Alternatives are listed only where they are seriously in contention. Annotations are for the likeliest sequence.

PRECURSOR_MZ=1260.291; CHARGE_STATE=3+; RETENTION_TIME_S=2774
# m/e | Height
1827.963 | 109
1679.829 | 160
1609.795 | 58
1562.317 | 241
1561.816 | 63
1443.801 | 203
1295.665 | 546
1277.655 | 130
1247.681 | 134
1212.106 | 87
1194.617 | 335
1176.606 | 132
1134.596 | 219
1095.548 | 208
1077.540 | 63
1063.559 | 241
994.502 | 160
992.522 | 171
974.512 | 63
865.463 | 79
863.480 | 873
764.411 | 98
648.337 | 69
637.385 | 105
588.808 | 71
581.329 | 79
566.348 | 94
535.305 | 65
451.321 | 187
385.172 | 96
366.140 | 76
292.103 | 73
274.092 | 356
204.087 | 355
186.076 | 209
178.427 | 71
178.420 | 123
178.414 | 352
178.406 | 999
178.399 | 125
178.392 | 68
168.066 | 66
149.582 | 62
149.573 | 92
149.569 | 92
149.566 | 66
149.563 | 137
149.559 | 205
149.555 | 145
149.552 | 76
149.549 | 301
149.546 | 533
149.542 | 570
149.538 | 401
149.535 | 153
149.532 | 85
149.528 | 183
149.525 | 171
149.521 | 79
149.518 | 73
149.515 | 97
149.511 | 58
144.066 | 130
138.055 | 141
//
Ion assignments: 451.321 is y1+, 566.348 is y2+, 637.385 is y3+, 863.480 is y5+, 992.522 is y6+, 1063.559 is y7+, 1134.596 is y8+, 1247.681 is y9+, 1443.801 is y11+, 1827.963 is y15+, 535.305 is b2+, 764.411 is b5+, 865.463 is b6+, 994.502 is b7+, 1095.548 is b8+, 1194.617 is b9+, 1295.665 is b10+, 1679.829 is b14+, 974.512 is y6-H2O+, 1077.540 is b8-H2O+, 1176.606 is b9-H2O+, 1277.655 is b10-H2O+, 138.055 is HexNAc fragment oxonium, 144.066 is HexNAc fragment oxonium, 168.066 is HexNAc-2H2O oxonium, 186.076 is HexNAc-H2O oxonium, 204.087 is HexNAc oxonium, 274.092 is NeuAc-H2O oxonium, 292.103 is NeuAc oxonium, 366.140 is HexHexNAc oxonium, 1561.816 is Y0++, 385.172 is int PSEA, 581.329 is int PVLAAE
Suggested sequence: (tmtpro)-TETGATETVTPSEAPVLAAEPEADK(tmtpro) + O-linked sugar of composition HexNAc1Hex1NeuAc1 (+656.228 Da) (site open) (prob. 90%)

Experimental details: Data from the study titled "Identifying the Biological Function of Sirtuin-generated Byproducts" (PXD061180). Sample species: Homo sapiens. Recorded for this sample: strain: HCT116; material: cell lysate; extract: soluble fraction after 48-58 °C heat gradient; multiplexed treatments: water control, O-acetyl-ADP-ribose, ADP-ribose, nicotinamide, NAD, AMP (1 mM each). Protein digestion was performed with trypsin. Instrument used: Orbitrap Fusion Lumos. Fragmentation used: HCD.